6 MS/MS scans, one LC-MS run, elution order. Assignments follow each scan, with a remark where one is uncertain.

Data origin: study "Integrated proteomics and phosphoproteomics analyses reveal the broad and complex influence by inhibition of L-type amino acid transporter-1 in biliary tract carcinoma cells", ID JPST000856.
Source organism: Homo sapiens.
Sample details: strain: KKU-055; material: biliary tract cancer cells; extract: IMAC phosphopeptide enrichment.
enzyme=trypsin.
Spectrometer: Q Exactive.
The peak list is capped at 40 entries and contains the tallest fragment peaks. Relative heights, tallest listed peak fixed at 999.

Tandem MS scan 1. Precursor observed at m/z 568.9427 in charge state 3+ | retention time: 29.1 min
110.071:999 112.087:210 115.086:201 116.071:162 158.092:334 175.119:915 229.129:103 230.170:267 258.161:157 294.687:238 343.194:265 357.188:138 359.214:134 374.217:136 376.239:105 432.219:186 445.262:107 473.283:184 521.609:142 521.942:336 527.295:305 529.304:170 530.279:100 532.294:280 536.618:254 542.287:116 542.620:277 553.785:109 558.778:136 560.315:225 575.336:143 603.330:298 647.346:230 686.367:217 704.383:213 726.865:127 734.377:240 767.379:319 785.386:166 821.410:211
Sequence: (tmt)-ERTS(ph)TSSSSVQAR - 0.55; or (tmt)-ERT(ph)STSSSSVQAR - 0.35; or (tmt)-ERTST(ph)SSSSVQAR - 0.05
The doubt is over which residue is modified.
Peak labels under the best match: 175.119 -> y1 | 374.217 -> y3 | 473.283 -> y4 | 560.315 -> y5 | 647.346 -> y6 | 734.377 -> y7 | 821.410 -> y8 | 359.214 -> b1 | 258.161 -> b2^2 | 158.092 -> y1-NH3 | 229.129 -> y2-NH3 | 357.188 -> y3-NH3 | 343.194 -> b4-H3PO4^2 | 112.087 -> R-NH3 immonium | 230.170 -> whole tag

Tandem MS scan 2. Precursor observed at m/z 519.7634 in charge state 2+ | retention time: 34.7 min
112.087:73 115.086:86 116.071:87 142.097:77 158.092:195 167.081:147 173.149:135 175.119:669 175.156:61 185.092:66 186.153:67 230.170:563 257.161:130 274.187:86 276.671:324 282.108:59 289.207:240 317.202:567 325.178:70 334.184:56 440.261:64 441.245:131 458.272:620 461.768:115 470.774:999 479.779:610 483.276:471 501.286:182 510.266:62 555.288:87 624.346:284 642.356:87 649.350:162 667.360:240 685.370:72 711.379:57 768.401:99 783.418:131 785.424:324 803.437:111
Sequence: (tmt)-SPS(ph)PSVR - 0.95
Elemental formula: C38[13C]4H73N11[15N]O16P | Bonds covered: 4 of 6 | Order taken from the database: P2-S3, P4-S5
Peak labels: 175.119 -> y1 | 274.187 -> y2 | 458.272 -> y4 | 317.202 -> b1 | 158.092 -> y1-NH3 | 257.161 -> y2-NH3 | 440.261 -> y4-H2O | 441.245 -> y4-NH3 | 624.346 -> y6-H3PO4 | 483.276 -> b3-H3PO4 | 667.360 -> b5-H3PO4 | 289.207 -> a1 | 470.774 -> prec-H3PO4^2 | 167.081 -> PS-H2O internal | 185.092 -> PS internal | 112.087 -> R-NH3 immonium | 230.170 -> whole tag

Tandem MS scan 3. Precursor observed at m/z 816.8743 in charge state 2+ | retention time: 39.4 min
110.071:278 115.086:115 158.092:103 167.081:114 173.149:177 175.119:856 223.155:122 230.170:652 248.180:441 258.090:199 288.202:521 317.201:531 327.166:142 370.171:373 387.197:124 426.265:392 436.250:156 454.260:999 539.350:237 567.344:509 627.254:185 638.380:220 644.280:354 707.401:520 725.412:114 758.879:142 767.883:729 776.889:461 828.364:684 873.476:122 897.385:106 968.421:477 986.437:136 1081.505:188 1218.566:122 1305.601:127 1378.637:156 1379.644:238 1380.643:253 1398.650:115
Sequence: (tmt)-SHIAS(ph)PSPC(cam)PDR - 0.75; or (tmt)-SHIASPS(ph)PC(cam)PDR - 0.25
The doubt is over which residue is modified.
Peak labels under the best match: 175.119 -> y1 | 387.197 -> y3 | 644.280 -> y5 | 828.364 -> y7 | 317.201 -> b1 | 454.260 -> b2 | 567.344 -> b3 | 638.380 -> b4 | 158.092 -> y1-NH3 | 370.171 -> y3-NH3 | 627.254 -> y5-NH3 | 897.385 -> y8-H3PO4 | 968.421 -> y9-H3PO4 | 1081.505 -> y10-H3PO4 | 1218.566 -> y11-H3PO4 | 436.250 -> b2-H2O | 707.401 -> b5-H3PO4 | 426.265 -> a2 | 539.350 -> a3 | 767.883 -> prec-H3PO4^2 | 258.090 -> PC(cam) internal | 110.071 -> H immonium | 230.170 -> whole tag

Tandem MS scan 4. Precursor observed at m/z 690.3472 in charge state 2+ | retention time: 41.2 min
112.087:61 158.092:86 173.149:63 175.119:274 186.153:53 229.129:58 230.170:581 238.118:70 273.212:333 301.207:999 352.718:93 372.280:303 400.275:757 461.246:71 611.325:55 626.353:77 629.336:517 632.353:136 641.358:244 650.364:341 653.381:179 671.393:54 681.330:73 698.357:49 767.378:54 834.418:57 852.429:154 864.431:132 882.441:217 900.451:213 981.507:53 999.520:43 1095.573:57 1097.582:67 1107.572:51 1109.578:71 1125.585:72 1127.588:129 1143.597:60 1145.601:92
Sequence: (tmt)-AVPSS(ph)PAGSAAR - 0.95
Elemental formula: C52[13C]4H96N16[15N]O21P | Bonds covered: 5 of 11 | Order taken from the database: P3-S5, P6-A7, G8-A11
Peak labels: 175.119 -> y1 | 461.246 -> y5 | 629.336 -> y7 | 301.207 -> b1 | 400.275 -> b2 | 158.092 -> y1-NH3 | 229.129 -> y2-NH3 | 611.325 -> y7-H2O | 698.357 -> y8-H3PO4 | 882.441 -> y10-H3PO4 | 981.507 -> y11-H3PO4 | 653.381 -> b5-H3PO4 | 273.212 -> a1 | 372.280 -> a2 | 641.358 -> prec-H3PO4^2 | 112.087 -> R-NH3 immonium | 230.170 -> whole tag

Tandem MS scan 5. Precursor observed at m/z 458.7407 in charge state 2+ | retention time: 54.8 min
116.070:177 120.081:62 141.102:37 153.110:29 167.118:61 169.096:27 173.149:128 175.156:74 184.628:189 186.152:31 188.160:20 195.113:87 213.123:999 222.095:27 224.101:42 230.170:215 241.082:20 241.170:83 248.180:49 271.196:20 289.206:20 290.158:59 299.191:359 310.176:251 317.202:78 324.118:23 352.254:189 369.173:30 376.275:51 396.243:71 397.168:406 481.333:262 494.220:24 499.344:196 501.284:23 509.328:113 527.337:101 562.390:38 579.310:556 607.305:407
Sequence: (ac)-VAGMLMPR - 0.60; or other - 0.40
Peak labels: 213.123 -> b2 | 195.113 -> b2-H2O

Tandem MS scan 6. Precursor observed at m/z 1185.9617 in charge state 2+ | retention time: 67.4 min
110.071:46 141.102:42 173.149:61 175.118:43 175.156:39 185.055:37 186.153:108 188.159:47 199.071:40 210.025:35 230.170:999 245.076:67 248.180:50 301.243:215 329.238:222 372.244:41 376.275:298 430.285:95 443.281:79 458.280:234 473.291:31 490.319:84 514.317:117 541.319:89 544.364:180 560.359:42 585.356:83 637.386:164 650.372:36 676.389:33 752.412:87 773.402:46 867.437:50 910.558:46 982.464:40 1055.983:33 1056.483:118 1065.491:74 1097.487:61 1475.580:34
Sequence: (tmt)-VEM(ox)Y(ph)S(ph)GSDDDDDFNK(tmt) - 0.40; or (tmt)-VEM(ox)Y(ph)SGS(ph)DDDDDFNK(tmt) - 0.30; or (tmt)-VEM(ox)YS(ph)GS(ph)DDDDDFNK(tmt) - 0.25
The doubt is over which residue is modified.
Peak labels under the best match: 376.275 -> y1 | 490.319 -> y2 | 637.386 -> y3 | 752.412 -> y4 | 867.437 -> y5 | 982.464 -> y6 | 1097.487 -> y7 | 329.238 -> b1 | 458.280 -> b2 | 473.291 -> y2-NH3 | 541.319 -> b3-CH4SO | 301.243 -> a1 | 430.285 -> a2 | 230.170 -> whole tag